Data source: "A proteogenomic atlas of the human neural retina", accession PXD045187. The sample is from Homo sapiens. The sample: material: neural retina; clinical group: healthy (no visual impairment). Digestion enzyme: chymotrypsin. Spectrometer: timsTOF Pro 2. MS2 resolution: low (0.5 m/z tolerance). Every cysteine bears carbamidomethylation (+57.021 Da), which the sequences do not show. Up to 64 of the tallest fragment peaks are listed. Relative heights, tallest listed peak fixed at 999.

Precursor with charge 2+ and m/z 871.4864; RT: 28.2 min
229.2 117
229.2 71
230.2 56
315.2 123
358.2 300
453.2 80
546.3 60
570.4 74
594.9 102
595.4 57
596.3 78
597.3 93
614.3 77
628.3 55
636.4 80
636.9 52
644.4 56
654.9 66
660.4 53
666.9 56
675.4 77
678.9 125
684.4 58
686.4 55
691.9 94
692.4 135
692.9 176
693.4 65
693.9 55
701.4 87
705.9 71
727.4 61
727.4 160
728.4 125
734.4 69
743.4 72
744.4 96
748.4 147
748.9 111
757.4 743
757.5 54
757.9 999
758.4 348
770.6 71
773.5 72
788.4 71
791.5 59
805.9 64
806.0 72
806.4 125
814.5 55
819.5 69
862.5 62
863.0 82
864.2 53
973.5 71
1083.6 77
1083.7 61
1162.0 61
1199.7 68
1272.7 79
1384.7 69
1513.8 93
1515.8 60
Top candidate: NLSGNKIKDLSTIEPL
Match probability: 0.70
Other possibilities: NLSGNKLKDISTLEPL (prob. 0.25)
Leucine and isoleucine cannot be told apart here.
Fragment ions under the best match: 757.9 y(14)(2+); 757.4 b(14)(2+); 358.2 y(3); 692.9 b(13)(2+); 727.4 b(7); 315.2 b(3); 229.2 y(2); 597.3 b(6)-NH3; 1513.8 b(14); 453.2 y(4)-H2O; 596.3 b(6)-H2O; 614.3 b(6); 1083.6 b(10); 1384.7 b(13); 862.5 parent-H2O(2+); 814.5 y(15)(2+)